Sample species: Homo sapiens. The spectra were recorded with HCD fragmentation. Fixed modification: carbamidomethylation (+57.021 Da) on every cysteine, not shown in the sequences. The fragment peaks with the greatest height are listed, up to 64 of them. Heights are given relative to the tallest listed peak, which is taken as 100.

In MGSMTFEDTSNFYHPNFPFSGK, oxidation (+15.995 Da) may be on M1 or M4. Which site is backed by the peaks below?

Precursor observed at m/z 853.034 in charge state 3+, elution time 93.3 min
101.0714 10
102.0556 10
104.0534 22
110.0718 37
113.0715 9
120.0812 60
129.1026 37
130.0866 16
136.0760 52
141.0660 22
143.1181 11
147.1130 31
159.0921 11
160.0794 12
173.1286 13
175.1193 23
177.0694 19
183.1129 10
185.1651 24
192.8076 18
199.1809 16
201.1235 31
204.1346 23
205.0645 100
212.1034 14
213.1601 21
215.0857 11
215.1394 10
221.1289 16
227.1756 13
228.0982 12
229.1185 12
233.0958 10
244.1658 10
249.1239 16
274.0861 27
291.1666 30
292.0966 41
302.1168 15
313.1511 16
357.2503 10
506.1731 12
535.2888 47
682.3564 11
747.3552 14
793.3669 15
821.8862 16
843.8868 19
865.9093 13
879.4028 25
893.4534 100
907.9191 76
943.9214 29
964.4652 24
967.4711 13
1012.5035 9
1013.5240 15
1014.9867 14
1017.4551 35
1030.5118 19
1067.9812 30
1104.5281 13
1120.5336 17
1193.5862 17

It is on M1, making the peptide M[+15.9949]GSMTFEDTSNFYHPNFPFSGK. Judged by b_2 at 205.0645 and b_3 at 292.0966, the fit is to M1 and not to M4.

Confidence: 99%
Labelled peaks:
b_2	205.0645
y_8	893.4534
Imm-F	120.0812
Imm-Y	136.0760
y_5	535.2888
b_3	292.0966
y_1-H2O	129.1026
Imm-H	110.0718
y_17(2+)	1017.4551
y_1	147.1130
y_18(2+)	1067.9812
y_3	291.1666
y_16(2+)	943.9214
b_3-H2O	274.0861
y_15(2+)	879.4028
y_2	204.1346
Imm-M	104.0534
b_2-CH4SO	141.0660
a_2	177.0694
y_9	1030.5118
y_10	1193.5862
y_1-NH3	130.0866
y_14(2+)	821.8862
int(TF-CO)	221.1289
int(TF)	249.1239
int(PN)	212.1034
b_3-CH4SO	228.0982
b_5-H2O	506.1731
y_6	682.3564
int(MT-H2O)	215.0857
Imm-E	102.0556
int(MT)	233.0958
y_9-H2O	1012.5035